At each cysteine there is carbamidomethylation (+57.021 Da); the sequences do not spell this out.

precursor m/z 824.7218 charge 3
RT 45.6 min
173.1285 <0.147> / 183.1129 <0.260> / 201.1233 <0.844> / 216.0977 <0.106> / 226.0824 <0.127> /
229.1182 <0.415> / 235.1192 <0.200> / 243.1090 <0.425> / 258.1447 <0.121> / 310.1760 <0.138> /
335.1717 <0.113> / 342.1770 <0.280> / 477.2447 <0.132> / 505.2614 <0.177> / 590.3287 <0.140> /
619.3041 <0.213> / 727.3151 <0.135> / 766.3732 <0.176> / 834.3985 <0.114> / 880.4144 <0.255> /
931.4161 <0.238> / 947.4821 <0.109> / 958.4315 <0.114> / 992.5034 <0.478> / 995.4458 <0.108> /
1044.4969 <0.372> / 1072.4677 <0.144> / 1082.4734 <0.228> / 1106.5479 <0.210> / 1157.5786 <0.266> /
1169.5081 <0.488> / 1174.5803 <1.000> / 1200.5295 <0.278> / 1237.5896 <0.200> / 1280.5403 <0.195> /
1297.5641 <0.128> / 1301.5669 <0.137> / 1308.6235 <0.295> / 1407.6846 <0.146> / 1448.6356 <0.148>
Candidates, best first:
  EVVEEPHELLQSSN(+0.98)NFNTEQK | 0.85
  other | 0.15
Chemical formula: C105H162N28O41
Matched intensity: 50%
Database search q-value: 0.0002
Protein match: Erythrocyte membrane protein, putative (A0A5K4F7L8)
Residues: 1238-1258
Protein's organism: Schistosoma mansoni
Precursor neutral mass: 2471.144 Da
Order not fixed by the main ion series: E1-V2, V3-L10, T18-K21
Fragment ions: 201.12 (a2); 1169.51 (y10); 229.12 (b2); 1044.50 (b9-H2O); 1157.58 (b10-H2O); 880.41 (y7); 931.42 (b8-H2O); 1082.47 (y9); 619.30 (y5); 235.12 (internal-PH); 1280.54 (y11-NH3); 505.26 (y4); 766.37 (y6); 590.33 (internal-PHELL); 310.18 (b3-H2O); 477.24 (internal-PHEL); 1297.56 (y11); 258.14 (y2-NH3); 995.45 (y8); 216.10 (internal-QS)

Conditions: Species sampled: Schistosoma mansoni. The sample: material: esophageal fragment; time: adult, 45 days after mouse infection. The peptides result from digestion with trypsin.